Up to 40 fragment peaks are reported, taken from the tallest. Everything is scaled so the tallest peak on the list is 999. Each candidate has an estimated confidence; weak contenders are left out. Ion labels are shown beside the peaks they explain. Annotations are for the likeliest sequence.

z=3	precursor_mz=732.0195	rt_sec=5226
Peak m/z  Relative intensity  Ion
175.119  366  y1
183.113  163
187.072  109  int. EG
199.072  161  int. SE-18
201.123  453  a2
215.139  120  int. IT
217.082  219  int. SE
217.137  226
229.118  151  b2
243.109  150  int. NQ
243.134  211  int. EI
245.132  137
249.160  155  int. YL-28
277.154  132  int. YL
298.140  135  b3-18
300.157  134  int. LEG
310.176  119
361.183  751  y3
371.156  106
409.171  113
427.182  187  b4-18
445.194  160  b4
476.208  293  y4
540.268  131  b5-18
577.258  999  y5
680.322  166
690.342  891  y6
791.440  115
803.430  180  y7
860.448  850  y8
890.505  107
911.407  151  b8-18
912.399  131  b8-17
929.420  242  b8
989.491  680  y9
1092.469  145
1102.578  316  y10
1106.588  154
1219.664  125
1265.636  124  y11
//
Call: EVSEIENQYLEGLITDGER - 99%
Precursor error: -3.2 ppm
Share of listed intensity explained: 84%
Protein: DNA-directed RNA polymerase subunit beta' (rpoC, Q1D7U2)
Residues: 648-666
Protein's organism: Myxococcus xanthus
Neutral mass: 2193.037 Da
Stretches of unproven order: E1-V2, S3-E4, I5-Q8, G17-E18
Probable second peptide in the scan: MILSEVQFVEIR, 2+, precursor 732.40. Ions: b2 245.132, y6 791.440, y7 890.505, y9 1106.588, y10 1219.664

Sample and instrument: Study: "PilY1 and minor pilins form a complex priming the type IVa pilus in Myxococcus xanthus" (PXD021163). The specimen is from Myxococcus xanthus DK 1622. The sample: strain: DK1622 derivative. Digested with trypsin. Acquisition was done on Q Exactive.